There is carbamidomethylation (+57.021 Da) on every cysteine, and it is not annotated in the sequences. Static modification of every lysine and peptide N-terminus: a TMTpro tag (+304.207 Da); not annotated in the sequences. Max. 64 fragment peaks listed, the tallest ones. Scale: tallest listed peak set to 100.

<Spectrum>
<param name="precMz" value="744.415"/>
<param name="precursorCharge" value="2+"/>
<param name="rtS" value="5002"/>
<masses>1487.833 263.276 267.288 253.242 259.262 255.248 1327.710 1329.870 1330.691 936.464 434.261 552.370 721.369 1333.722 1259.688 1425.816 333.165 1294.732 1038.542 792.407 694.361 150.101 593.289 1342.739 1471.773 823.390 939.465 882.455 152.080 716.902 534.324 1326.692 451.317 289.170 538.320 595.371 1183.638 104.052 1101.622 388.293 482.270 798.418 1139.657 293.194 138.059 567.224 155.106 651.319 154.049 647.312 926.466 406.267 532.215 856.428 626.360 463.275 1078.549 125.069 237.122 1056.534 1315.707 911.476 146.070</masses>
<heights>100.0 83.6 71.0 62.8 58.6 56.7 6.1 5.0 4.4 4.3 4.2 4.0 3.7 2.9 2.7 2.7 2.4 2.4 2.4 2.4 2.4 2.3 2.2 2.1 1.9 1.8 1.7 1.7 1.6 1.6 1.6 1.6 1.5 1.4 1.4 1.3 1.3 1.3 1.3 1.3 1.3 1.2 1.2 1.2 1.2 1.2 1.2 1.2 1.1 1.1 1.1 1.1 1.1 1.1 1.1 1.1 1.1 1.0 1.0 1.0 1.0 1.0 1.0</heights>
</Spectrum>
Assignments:
y(1) +K 451.317
y(2) +T 552.370
b(1) +E 434.261
b(4) +MEE 823.390
b(5) +I 936.464
a(1) 406.267
p 1487.833
M immonium 104.052
Shortlist:
* EMEEITK (0.90)
Modifications: only the fixed ones
Molecular formula: C52[13C]14H112N10[15N]4O21S
Calculated monoisotopic mass: 1486.8198 Da
Matched intensity: 22%
Bond coverage: 4 of 6
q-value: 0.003
Order taken from the database: M2-E4

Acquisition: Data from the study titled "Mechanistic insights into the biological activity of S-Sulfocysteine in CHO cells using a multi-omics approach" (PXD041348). The sample derives from Cricetulus griseus. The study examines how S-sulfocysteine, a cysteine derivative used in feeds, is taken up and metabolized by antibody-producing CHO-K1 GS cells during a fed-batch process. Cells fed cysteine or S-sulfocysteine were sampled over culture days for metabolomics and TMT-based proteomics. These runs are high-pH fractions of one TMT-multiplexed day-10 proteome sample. The sample: run type: fraction series; strain: CHO-K1 GS; material: cells; extract: tryptic peptides, high pH reversed-phase fraction; fraction: fraction 2. The protease used was trypsin. MS instrument: timsTOF Pro.